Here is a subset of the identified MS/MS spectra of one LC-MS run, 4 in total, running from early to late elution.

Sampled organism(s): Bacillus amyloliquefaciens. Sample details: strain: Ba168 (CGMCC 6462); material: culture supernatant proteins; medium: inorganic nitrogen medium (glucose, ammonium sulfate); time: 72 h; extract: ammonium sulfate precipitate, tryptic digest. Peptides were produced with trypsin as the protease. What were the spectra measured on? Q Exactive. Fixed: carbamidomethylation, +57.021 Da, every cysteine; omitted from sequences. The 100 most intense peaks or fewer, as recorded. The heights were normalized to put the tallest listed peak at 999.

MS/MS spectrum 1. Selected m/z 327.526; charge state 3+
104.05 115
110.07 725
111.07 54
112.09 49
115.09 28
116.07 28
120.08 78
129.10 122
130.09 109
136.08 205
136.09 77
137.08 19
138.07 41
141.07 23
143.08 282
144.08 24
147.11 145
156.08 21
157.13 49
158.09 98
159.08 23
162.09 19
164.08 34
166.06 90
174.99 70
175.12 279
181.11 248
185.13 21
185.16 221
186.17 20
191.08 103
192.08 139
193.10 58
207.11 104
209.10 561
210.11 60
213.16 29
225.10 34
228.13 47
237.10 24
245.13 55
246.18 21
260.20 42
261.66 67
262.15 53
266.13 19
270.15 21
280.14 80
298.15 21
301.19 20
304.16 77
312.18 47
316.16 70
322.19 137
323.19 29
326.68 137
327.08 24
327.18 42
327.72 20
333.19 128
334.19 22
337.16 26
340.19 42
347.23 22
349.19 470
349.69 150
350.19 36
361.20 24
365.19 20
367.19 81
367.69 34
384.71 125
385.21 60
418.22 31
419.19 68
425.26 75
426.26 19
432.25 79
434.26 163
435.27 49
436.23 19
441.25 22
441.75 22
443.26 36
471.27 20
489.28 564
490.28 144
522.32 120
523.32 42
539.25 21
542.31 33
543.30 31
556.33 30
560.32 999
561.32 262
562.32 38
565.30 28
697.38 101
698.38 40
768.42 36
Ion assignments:
y(6): 560.32
imm(H): 110.07
y(5): 489.28
int AH: 209.10
y(7)(2+): 349.19
y(1): 175.12
y(6)+i: 561.32
int AH-CO: 181.11
a(2): 185.16
y(7)(2+)+i: 349.69
y(5)+i: 490.28
int IAH: 322.19
y(3): 333.19
y(8)(2+): 384.71
y(7): 697.38
y(1)-NH3: 158.09
int AHA: 280.14
y(4): 432.25
y(3)-NH3: 316.16
int AH+i: 210.11
y(8)(2+)+i: 385.21
y(2)-NH3: 245.13
imm(H)+i: 111.07
y(2): 262.15
imm(R-NH3): 112.09
int IA-CO: 157.13
int AGV: 228.13
y(7)-H2O(2+): 340.19
y(7)+i: 698.38
y(6)+2i: 562.32
y(7)(2+)+2i: 350.19
y(6)-H2O: 542.31
b(2): 213.16
int IAH+i: 323.19
int AHAG: 337.16
int AS: 159.08
int AS-H2O: 141.07
y(3)+i: 334.19
y(9)(2+)+i: 441.75
y(9)(2+): 441.25
int IA: 185.13
a(2)+i: 186.17
y(5)-H2O: 471.27
int HAGV: 365.19
int HAG: 266.13
Assignment: VIAHAGVASR
Match probability: 0.99

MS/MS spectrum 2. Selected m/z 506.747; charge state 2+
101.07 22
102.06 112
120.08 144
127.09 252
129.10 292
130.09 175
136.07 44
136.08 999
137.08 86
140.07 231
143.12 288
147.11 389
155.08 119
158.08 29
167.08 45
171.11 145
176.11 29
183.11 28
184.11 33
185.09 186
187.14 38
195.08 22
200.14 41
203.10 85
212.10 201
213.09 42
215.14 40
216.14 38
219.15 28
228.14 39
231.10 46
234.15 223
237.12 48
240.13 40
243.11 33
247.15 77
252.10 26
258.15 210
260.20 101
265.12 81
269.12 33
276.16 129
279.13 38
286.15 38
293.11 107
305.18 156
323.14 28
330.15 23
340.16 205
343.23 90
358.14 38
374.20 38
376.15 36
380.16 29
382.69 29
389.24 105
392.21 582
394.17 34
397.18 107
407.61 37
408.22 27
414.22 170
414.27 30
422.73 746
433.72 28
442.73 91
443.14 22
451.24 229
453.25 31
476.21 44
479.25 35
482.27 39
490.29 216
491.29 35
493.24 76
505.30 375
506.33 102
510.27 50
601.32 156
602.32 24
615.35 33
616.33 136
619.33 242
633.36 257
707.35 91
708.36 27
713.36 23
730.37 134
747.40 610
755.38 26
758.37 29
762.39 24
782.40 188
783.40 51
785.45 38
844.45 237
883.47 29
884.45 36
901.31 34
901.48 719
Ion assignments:
imm(Y): 136.08
y(1): 147.11
y(1)-H2O: 129.10
y(5): 619.33
y(4): 490.29
y(2)-H2O: 258.15
y(6): 782.40
y(1)-NH3: 130.09
y(5)-H2O: 601.32
y(2): 276.16
a(1): 102.06
y(3): 389.24
imm(Y)+i: 137.08
a(2): 203.10
y(6)+i: 783.40
b(2): 231.10
b(2)-H2O: 213.09
b(3)-H2O: 376.15
y(4)+i: 491.29
b(3): 394.17
y(6)-H2O(2+): 382.69
y(5)-H2O+i: 602.32
Assignment: ETYETIEK
Match probability: 0.99

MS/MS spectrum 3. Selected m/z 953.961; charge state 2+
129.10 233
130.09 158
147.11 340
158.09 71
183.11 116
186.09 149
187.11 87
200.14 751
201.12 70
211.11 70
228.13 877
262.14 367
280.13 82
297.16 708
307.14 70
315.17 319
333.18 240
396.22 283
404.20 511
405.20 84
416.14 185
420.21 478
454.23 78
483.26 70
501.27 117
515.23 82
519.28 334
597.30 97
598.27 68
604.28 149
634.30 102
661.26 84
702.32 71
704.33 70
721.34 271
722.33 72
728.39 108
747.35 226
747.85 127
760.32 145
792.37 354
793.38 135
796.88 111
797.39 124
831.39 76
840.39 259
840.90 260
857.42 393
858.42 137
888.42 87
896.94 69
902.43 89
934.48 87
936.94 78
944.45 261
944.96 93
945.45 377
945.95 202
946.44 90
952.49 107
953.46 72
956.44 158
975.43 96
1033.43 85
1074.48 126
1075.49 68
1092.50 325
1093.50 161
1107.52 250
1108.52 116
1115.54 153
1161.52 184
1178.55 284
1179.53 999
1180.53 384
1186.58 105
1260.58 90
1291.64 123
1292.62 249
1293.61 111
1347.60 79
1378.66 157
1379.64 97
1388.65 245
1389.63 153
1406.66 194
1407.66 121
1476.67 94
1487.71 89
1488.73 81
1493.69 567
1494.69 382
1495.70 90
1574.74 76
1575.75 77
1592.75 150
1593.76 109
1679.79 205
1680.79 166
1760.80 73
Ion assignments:
y(11): 1179.53
b(2): 228.13
a(2): 200.14
b(3)-H2O: 297.16
y(14): 1493.69
y(4): 420.21
y(11)+i: 1180.53
y(14)+i: 1494.69
precursor-NH3(2+): 945.45
y(2): 262.14
y(8): 792.37
y(1): 147.11
y(5): 519.28
y(10): 1092.50
b(3): 315.17
b(4)-H2O: 396.22
y(7): 721.34
y(16)(2+)+i: 840.90
y(16)(2+): 840.39
y(12): 1292.62
b(13): 1388.65
y(3): 333.18
y(1)-H2O: 129.10
y(14)(2+): 747.35
y(16): 1679.79
precursor-NH3(2+)+i: 945.95
y(13): 1406.66
y(11)-H2O: 1161.52
y(16)+i: 1680.79
y(10)+i: 1093.50
y(1)-NH3: 130.09
y(13)-NH3: 1389.63
b(10): 1115.54
y(15): 1592.75
y(8)+i: 793.38
y(14)(2+)+i: 747.85
y(10)-H2O: 1074.48
y(15)(2+)+i: 797.39
y(13)+i: 1407.66
b(5): 501.27
int LS-H2O: 183.11
y(12)+i: 1293.61
y(15)(2+): 796.88
y(15)+i: 1593.76
b(7): 728.39
b(11): 1186.58
y(6): 634.30
b(6)-H2O: 597.30
y(14)-NH3: 1476.67
y(14)+2i: 1495.70
b(14): 1487.71
int SV: 187.11
y(17)-NH3(2+): 888.42
b(9)-H2O: 934.48
b(14)+i: 1488.73
b(15)+i: 1575.75
b(15): 1574.74
y(16)-H2O(2+): 831.39
b(17): 1760.80
y(7)+i: 722.33
int LS: 201.12
b(2)-NH3: 211.11
y(17)(2+): 896.94
y(10)-H2O+i: 1075.49
Assignment: NLSVSNISHYASDVSADK
Match probability: 0.99

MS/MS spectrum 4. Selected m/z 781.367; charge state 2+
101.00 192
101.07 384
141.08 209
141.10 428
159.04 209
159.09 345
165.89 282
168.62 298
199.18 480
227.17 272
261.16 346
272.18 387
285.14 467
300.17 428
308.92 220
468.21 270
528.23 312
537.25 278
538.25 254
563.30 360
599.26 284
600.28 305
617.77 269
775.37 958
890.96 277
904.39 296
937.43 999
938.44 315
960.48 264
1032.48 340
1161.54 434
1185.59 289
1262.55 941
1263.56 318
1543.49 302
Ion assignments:
y(7): 775.37
y(11): 1262.55
b(2): 300.17
a(2): 272.18
imm(Q): 101.07
y(5): 563.30
imm(W): 159.09
y(9): 1032.48
y(11)+i: 1263.56
Assignment: LWTEQEPDSGLMR
Match probability: 0.90